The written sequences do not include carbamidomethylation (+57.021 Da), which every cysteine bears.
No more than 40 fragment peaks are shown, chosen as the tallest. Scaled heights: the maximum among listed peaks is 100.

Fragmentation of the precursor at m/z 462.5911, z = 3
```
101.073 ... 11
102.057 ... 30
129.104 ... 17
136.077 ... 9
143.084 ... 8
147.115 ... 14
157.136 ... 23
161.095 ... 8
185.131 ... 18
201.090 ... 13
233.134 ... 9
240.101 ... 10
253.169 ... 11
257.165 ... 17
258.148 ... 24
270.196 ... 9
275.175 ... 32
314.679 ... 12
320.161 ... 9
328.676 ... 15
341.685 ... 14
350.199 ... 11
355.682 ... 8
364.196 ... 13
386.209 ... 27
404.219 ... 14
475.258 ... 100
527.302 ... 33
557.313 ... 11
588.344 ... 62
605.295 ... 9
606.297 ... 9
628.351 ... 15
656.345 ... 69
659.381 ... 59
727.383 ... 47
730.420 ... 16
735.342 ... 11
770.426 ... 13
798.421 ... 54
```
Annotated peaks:
| m/z | ion |
|---|---|
| 101.073 | immonium Q |
| 102.057 | immonium E |
| 129.104 | y1-H2O |
| 143.084 | int. AA |
| 147.115 | y1 |
| 157.136 | int. AL-CO |
| 185.131 | int. AL |
| 201.090 | int. EA |
| 253.169 | b2-NH3 |
| 257.165 | y2-H2O |
| 258.148 | y2-NH3 |
| 270.196 | b2 |
| 275.175 | y2 |
| 320.161 | b5-NH3++ |
| 328.676 | b5++ |
| 355.682 | b6-NH3++ |
| 364.196 | b6++ |
| 386.209 | y3-H2O |
| 404.219 | y3 |
| 475.258 | y4 |
| 527.302 | b4 |
| 588.344 | y5 |
| 628.351 | a5 |
| 656.345 | b5 |
| 659.381 | y6 |
| 727.383 | b6 |
| 730.420 | y7 |
| 770.426 | a7 |
| 798.421 | b7 |
Candidate: LREQEAALAEQK
Match probability: 99%
Theoretical neutral mass: 1384.7310 Da
Precursor error: +14.7 ppm
Share of listed intensity explained: 87%
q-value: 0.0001
Protein: MapZ extracellular domain-containing protein (BTBSAS_10020, A0A2X0QWI5)
Position in protein: 266-277
Neutral mass: 1384.751 Da
Order not fixed by the main ion series: L1-R2, E3-Q4

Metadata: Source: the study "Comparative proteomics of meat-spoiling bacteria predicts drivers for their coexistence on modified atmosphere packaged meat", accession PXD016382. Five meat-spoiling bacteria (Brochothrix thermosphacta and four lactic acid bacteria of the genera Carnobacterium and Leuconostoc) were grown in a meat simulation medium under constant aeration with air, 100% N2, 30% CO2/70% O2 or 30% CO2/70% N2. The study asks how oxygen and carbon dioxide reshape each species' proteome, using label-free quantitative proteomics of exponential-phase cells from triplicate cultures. Digested with trypsin. Instrument: Q Exactive HF-X (fragmentation by HCD).